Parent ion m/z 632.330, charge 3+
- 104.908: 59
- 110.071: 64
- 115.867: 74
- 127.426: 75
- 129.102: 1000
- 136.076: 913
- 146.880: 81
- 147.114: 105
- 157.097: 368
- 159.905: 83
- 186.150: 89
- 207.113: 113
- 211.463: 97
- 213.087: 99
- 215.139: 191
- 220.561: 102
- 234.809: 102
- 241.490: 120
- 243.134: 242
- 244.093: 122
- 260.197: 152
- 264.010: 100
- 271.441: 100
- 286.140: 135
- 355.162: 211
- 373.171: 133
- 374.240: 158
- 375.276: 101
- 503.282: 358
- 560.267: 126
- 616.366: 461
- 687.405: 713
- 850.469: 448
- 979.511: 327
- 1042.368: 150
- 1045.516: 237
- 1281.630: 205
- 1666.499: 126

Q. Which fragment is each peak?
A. 129.10 (y_1-18), 136.08 (imm Y), 147.11 (y_1), 215.14 (int IE-28), 243.13 (int IE), 244.09 (int EN), 260.20 (y_2), 374.24 (y_3), 503.28 (y_4), 616.37 (y_5), 687.41 (y_6), 850.47 (y_7), 979.51 (y_8), 1045.52 (b_9)

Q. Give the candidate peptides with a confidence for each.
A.
* (ac)-LESIKDSTEYAIENLK, 90%

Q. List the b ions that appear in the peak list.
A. b9.

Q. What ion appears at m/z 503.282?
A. The signal at m/z 503.282 is annotated y_4: the last 4 residues (ENLK), charge 1+.